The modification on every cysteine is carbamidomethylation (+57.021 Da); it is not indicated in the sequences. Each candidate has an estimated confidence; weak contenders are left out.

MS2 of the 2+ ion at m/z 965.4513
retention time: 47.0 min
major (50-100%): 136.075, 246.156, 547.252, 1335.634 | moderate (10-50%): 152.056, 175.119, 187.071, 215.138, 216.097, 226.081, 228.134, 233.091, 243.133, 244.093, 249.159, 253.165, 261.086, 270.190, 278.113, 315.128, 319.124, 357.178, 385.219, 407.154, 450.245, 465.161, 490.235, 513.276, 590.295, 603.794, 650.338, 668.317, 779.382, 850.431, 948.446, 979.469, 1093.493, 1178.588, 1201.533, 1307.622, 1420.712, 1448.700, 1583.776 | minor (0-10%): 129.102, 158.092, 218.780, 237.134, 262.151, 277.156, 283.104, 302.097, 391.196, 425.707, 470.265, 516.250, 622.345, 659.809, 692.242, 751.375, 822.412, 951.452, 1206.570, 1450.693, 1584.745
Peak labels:
- 319.124: y3
- 951.452: y8
- 270.190: b2
- 385.219: b3
- 513.276: b4
- 650.338: b5
- 779.382: b6
- 850.431: b7
- 979.469: b8
- 490.235: b8++
- 1093.493: b9
- 547.252: b9++
- 1206.570: b10
- 603.794: b10++
- 1335.634: b11
- 668.317: b11++
- 1448.700: b12
- 187.071: y2-H2O
- 302.097: y3-NH3
- 465.161: y4-NH3
- 253.165: b2-NH3
- 659.809: b11-NH3++
- 622.345: a5
- 1178.588: a10
- 1420.712: a12
- 215.138: int(LE-CO)
- 216.097: int(DQ-CO)
- 228.134: int(NL)
- 243.133: int(LE)
- 244.093: int(DQ)
- 249.159: int(IY-CO)
- 277.156: int(IY)
- 278.113: int(YN)
- 315.128: int(AEN)
- 357.178: int(ENL)
- 391.196: int(IYN)
- 407.154: int(YNE)
- 136.075: imm Y
Candidate: IRDQHEAENLEIYNEG (secure)
Formula: C81H124N24O31 | Calculated monoisotopic mass: 1928.8864 Da | Bond coverage: 12 of 15 | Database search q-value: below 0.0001 | Taxon: Proteus mirabilis | Precursor neutral mass: 1928.888 Da | Residues the ladder does not order: I1-R2, N14-G16

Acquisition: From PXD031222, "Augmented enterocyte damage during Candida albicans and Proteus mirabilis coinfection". Species listed for the study: Candida albicans and Proteus mirabilis HI4320. The sample: strain: HI4320; medium: KBM cell culture medium; treatment: none (unconditioned medium); time: 5 h. Digestion enzyme: trypsin. The spectra were recorded on Q Exactive HF.